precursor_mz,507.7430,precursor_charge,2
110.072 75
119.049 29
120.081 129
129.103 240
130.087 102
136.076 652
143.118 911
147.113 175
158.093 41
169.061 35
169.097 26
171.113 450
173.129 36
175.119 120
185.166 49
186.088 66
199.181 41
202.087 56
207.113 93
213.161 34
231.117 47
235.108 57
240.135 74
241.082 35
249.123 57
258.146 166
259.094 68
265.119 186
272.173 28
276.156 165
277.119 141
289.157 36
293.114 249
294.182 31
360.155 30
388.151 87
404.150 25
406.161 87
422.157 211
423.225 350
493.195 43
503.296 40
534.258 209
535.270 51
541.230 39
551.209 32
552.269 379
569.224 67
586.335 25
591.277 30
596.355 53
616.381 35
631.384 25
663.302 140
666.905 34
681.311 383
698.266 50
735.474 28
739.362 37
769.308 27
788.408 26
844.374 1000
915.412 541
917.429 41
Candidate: VAYEEFEK, probability 0.99
Modifications: none; Molecular formula: C47H67N9O16; Error: +0.9 ppm; Cleavages seen: 7 of 7; Protein match: Cytoplasmic dynein 1 heavy chain 1 (DYNC1H1, Q14204); Residues: 404-411; Organism: Homo sapiens; Neutral mass: 1013.471 Da; Residues whose order the peaks leave open: none
Peak identities:
mz,ion
844.374,y6+
143.118,a2+
136.076,immonium Y
915.412,y7+
171.113,b2+
681.311,y5+
552.269,y4+
423.225,y3+
293.114,internal YE
129.103,y1-H2O+
422.157,internal YEE
534.258,y4-H2O+
265.119,internal YE-CO
147.113,y1+
258.146,y2-H2O+
276.156,y2+
277.119,internal EF
663.302,y5-H2O+
120.081,immonium F
130.087,y1-NH3+
207.113,internal AY-CO
406.161,internal EEF
388.151,internal EEF-H2O
259.094,internal EE
569.224,internal YEEF
235.108,internal AY
249.123,internal EF-CO
493.195,internal AYEE
241.082,internal EE-H2O

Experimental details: Organism: Homo sapiens. Method used for fragmentation: HCD.